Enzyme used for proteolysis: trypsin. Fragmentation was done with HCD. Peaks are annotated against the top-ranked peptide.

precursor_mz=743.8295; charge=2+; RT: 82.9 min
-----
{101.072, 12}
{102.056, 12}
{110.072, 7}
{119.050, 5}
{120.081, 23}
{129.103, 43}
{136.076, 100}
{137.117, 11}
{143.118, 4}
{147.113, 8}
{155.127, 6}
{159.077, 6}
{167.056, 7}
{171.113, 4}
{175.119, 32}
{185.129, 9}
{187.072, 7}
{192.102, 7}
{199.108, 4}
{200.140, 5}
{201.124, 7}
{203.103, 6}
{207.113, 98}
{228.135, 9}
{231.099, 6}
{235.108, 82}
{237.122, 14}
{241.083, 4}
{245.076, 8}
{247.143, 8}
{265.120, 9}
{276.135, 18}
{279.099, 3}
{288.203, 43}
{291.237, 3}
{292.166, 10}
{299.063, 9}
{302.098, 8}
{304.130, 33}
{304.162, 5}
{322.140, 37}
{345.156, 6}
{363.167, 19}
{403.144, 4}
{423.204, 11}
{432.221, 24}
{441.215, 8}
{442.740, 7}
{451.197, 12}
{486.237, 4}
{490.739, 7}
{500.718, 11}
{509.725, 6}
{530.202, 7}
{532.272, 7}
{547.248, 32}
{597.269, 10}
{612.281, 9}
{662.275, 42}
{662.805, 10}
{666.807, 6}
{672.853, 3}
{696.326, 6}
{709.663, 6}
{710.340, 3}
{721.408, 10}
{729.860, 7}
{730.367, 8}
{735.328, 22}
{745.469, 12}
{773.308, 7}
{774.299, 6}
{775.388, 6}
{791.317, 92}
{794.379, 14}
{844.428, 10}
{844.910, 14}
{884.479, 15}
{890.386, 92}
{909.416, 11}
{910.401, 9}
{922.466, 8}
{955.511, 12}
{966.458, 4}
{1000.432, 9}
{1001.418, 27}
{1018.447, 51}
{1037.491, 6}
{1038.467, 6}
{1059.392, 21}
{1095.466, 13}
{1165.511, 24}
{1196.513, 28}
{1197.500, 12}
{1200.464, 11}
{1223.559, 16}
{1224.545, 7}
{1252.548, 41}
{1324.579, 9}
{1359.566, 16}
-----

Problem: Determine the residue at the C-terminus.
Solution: R, arginine.

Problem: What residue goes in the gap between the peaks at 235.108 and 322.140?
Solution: The observed gap, 87.032, agrees with the residue mass of serine (S), 87.032.

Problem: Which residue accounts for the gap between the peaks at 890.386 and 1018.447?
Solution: Gap of 128.061 observed, consistent with residue mass 128.059 for glutamine (Q).

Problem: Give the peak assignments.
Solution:
| m/z | ion |
|---|---|
| 175.12 | y1 +R |
| 304.16 | y2 +E |
| 432.22 | y3 +Q |
| 547.25 | y4 +D |
| 662.28 | y5 +N(+0.98) |
| 791.32 | y6 +E |
| 890.39 | y7 +V |
| 1018.45 | y8 +Q |
| 509.73 | y8++ |
| 1165.51 | y9 +F |
| 1252.55 | y10 +S |
| 235.11 | b2 +YA |
| 322.14 | b3 +S |
| 597.27 | b5 +FQ |
| 773.31 | y6-H2O |
| 774.30 | y6-NH3 |
| 1000.43 | y8-H2O |
| 1001.42 | y8-NH3 |
| 500.72 | y8-H2O++ |
| 304.13 | b3-H2O |
| 451.20 | b4-H2O |
| 207.11 | a2 |
| 159.08 | int(AS) |
| 200.14 | int(QV-CO) |
| 228.14 | int(QV) |
| 245.08 | int(EN(+0.98)) |
| 276.14 | int(FQ) |
| 345.16 | int(SFQ-H2O) |
| 363.17 | int(SFQ) |
| 101.07 | Imm-Q |
| 102.06 | Imm-E |
| 120.08 | Imm-F |
| 136.08 | Imm-Y |

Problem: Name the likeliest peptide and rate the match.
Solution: YASFQVEN(+0.98)DQER (99%)

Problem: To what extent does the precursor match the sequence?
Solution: Error in ppm: +4.9 (calculated m/z 743.8259).

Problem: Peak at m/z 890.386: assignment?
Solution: The peak at m/z 890.386 is assigned to y7, which represents the last 7 residues (VENDQER), charge 1+.

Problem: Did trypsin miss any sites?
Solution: Zero missed sites.

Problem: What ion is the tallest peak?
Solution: The ion Imm-Y accounts for m/z 136.076: the immonium ion of tyrosine.